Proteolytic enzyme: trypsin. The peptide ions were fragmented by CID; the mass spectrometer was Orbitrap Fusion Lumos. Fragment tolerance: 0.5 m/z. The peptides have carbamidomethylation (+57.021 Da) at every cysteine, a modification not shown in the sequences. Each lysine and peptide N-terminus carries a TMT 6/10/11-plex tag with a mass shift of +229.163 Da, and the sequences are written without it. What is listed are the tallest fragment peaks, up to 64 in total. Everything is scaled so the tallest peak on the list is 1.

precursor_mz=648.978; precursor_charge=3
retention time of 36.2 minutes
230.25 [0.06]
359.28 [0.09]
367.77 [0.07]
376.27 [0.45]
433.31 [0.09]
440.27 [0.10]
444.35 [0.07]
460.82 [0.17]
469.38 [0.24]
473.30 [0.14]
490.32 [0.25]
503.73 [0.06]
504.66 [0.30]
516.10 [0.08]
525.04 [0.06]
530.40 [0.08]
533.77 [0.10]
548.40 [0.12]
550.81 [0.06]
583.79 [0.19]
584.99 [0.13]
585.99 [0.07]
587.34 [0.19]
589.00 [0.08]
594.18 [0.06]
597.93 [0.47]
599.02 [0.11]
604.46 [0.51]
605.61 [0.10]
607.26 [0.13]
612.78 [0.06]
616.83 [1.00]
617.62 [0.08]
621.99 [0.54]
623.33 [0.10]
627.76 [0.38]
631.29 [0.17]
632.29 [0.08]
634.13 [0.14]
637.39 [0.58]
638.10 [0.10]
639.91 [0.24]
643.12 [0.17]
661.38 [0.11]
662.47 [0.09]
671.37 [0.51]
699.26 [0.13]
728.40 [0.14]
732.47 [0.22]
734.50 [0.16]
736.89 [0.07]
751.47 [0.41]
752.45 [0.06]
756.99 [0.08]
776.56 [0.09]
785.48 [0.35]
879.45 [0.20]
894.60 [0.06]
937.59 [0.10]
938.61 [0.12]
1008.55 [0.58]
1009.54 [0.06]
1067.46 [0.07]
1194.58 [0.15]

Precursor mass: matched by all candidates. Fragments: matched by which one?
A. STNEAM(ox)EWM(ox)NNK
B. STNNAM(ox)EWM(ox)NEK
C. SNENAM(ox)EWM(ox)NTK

A, which is STNEAM(ox)EWM(ox)NNK.

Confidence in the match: 99%
Marked peaks:
mz,ion
359.28,y(1)-NH3
376.27,y(1)
440.27,b(6)++
469.38,y(5)++
473.30,y(2)-NH3
490.32,y(2)
504.66,b(7)++
525.04,y(6)-H2O++
533.77,y(6)++
587.34,y(3)-NH3
589.00,b(8)-H2O++
597.93,b(8)++
604.46,y(3)
605.61,y(3) M+1
607.26,y(7)++
661.38,b(4)
671.37,b(9)++
728.40,b(10)++
732.47,b(5)
734.50,y(4)-NH3
751.47,y(4)
752.45,y(4) M+1
776.56,b(11)-H2O++
785.48,b(11)++
879.45,b(6)
937.59,y(5)
1008.55,b(7)
1009.54,b(7) M+1
1194.58,b(8)